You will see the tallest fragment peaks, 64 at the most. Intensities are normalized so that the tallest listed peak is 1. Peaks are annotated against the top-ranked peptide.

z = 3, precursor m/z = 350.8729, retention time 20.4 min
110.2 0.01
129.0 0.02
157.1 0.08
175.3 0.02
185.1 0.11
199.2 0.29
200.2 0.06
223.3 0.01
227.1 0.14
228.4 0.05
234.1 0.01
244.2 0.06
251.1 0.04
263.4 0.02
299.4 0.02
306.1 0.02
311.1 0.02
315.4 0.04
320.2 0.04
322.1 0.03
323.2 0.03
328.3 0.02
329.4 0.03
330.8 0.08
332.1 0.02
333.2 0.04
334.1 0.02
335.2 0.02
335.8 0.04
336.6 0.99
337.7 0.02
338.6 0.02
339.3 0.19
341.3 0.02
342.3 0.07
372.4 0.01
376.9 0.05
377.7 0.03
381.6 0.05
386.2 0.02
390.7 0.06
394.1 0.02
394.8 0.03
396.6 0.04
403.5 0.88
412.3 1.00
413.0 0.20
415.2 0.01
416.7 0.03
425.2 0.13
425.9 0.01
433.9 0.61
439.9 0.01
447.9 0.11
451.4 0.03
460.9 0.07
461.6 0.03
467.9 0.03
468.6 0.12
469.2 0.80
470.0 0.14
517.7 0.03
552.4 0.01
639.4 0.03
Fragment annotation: 244.2 = y2 +PK; 639.4 = y5 +SK[Carbamyl]H; 320.2 = y5(2+); 376.9 = y6(2+) +L; 433.9 = y7(2+) +N; 469.2 = y8(2+) +A; 185.1 = b2 +LA; 412.3 = b4 +NL; 335.8 = b6(2+) +SK[Carbamyl]; 227.1 = y2-17; 157.1 = a2; 425.2 = y7-18(2+) or y7-17(2+)
Putative peptide: LANLSK[Carbamyl]HPK
Posterior probability: 0.90
Other contenders: none close
Monoisotopic mass: 1049.5982 Da
Share of listed intensity explained: 42%
Backbone bonds with an ion: 6 of 8
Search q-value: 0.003
Source protein: Creatine kinase M-type (Ckm, P07310)
Position in protein: 299-307
Measured neutral mass: 1049.597 Da

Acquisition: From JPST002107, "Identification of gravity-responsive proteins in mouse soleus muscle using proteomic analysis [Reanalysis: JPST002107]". Organism: Mus musculus. Proteins were subjected to digestion with trypsin. Spectra from LTQ Orbitrap Elite, fragmentation method CID. Fragment tolerance: 0.5 m/z.